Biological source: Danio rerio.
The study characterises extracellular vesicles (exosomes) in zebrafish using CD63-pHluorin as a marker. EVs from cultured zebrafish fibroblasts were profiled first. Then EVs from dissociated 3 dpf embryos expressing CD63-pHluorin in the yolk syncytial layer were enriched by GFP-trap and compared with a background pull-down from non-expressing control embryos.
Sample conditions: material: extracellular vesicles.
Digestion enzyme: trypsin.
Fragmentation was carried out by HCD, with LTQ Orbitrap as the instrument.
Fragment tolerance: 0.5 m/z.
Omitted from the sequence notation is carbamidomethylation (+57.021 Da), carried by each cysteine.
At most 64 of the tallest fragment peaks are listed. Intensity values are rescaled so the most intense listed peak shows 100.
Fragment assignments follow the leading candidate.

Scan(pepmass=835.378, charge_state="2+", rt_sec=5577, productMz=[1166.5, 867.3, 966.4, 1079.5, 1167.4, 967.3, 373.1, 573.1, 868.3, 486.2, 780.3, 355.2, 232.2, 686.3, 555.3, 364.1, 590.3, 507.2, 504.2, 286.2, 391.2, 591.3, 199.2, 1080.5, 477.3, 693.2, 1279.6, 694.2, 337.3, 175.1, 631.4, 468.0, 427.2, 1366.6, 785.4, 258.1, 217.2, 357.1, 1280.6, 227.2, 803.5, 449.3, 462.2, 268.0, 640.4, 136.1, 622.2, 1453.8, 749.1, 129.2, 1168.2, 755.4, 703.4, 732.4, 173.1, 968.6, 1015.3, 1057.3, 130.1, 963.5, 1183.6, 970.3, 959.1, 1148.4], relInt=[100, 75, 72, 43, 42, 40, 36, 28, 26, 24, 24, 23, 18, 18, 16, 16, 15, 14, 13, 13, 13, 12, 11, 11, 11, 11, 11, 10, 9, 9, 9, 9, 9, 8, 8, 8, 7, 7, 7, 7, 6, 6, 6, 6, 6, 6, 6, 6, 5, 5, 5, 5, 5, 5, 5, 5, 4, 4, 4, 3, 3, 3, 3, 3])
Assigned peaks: y1 = 175.1, b2 = 217.2, y2 = 232.2, b3-H2O = 286.2, b4-H2O = 373.1, b4 = 391.2, b5-H2O = 486.2, b5 = 504.2, y4 = 507.2, b6-H2O = 573.1, b6 = 591.3, y11-H2O 2+ = 631.4, y11 2+ = 640.4, b7-H2O = 686.3, y5 = 693.2, y6 = 780.3, b8-H2O = 785.4, b8 = 803.5, y7 = 867.3, y7 iso1 = 868.3, y8 = 966.4, y8 iso1 = 967.3, y9 = 1079.5, y9 iso1 = 1080.5, y10-H2O = 1148.4, y10 = 1166.5, y10 iso1 = 1167.4, y11 = 1279.6, y11 iso1 = 1280.6, y12 = 1366.6, y13 = 1453.8
Sequence: [Acetyl]-SSSSLSIVSSWCDGR
Match confidence: strong
Close rivals: none
Mods: acetylation on the N-terminus; Molecular formula: C68H108N20O27S; Calculated monoisotopic mass: 1668.7413 Da; Explained intensity: 74%; Bonds covered: 12 of 14; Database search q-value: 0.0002; Observed mass: 1668.741 Da